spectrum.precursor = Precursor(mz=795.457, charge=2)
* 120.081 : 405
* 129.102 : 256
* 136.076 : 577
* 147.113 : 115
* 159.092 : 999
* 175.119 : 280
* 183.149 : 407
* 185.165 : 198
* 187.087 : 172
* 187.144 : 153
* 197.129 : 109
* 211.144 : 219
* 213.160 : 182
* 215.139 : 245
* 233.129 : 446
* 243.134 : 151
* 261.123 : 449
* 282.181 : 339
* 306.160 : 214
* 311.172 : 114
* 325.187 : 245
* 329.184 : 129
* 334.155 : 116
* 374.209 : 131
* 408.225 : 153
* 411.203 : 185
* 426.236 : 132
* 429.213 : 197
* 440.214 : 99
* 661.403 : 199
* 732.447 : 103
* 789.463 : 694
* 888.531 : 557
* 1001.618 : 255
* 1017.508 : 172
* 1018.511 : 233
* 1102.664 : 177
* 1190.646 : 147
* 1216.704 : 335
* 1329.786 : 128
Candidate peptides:
- YPINTLVGAPIIYR (prob. 99%)
PTMs: none
Elemental formula: C76H120N18O19
Bonds covered: 9 of 13
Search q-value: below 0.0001
Protein's organism: Mus musculus
Precursor neutral mass: 1588.899 Da
Specificity: one end was not made by the enzyme
Order taken from the database: Y1-P2, P10-Y13
What each peak is:
789.46	y7
136.08	Imm-Y
888.53	y8
261.12	b2
233.13	a2
183.15	PI-CO internal
282.18	API internal
1216.70	y11
175.12	y1
1001.62	y9
215.14	TL internal
325.19	PIN internal
211.14	PI internal
661.40	y5
185.17	LV-CO internal
213.16	LV internal
1102.66	y10
187.14	TL-CO internal
426.24	PINT internal
374.21	b3
329.18	INT internal
1329.79	y12
311.17	INT-H2O internal
197.13	TL-H2O internal
732.45	y6

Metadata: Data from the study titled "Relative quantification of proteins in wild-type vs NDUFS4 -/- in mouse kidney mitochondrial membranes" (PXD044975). Source organism: Mus musculus. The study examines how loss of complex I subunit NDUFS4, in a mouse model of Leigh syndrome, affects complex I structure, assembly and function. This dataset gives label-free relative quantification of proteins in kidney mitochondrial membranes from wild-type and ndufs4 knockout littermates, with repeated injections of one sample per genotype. The proteins had been digested by trypsin. Peptides were fragmented with HCD and the spectra were recorded on Q Exactive HF.